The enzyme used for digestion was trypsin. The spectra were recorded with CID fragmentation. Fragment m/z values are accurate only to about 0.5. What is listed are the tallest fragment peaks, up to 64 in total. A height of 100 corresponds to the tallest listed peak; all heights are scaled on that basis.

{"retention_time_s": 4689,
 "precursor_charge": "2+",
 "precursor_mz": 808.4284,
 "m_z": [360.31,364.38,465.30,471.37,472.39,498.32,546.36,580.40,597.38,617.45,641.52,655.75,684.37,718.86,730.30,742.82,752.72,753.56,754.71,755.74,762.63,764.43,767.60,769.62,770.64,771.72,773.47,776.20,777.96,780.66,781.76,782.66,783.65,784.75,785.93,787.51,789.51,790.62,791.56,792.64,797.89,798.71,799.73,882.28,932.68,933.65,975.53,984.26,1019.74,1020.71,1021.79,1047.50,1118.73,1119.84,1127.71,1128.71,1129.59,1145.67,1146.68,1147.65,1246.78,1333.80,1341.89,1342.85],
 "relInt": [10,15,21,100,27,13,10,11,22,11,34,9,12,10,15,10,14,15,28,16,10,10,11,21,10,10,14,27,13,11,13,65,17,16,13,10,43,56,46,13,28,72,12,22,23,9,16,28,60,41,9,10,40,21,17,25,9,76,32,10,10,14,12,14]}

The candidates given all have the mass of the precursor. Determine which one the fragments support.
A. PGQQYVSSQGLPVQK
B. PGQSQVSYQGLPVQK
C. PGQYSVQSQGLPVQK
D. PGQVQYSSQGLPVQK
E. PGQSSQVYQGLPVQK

B fits best. Number of matched b and y ions: 8 for A, 14 for B, 8 for C, 9 for D and 11 for E.

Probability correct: 99%
Fragment ions:
- 471.37: y4
- 472.39: y4 M+1
- 498.32: b5
- 580.40: b6-NH3
- 597.38: b6
- 641.52: y6
- 684.37: b7
- 769.62: y7
- 770.64: y7 M+1
- 932.68: y8
- 933.65: y8 M+1
- 975.53: b9
- 1019.74: y9
- 1020.71: y9 M+1
- 1118.73: y10
- 1119.84: y10 M+1
- 1127.71: b11-H2O
- 1128.71: b11-NH3
- 1129.59: b11-NH3 M+1
- 1145.67: b11
- 1146.68: b11 M+1
- 1246.78: y11
- 1333.80: y12
- 1341.89: b13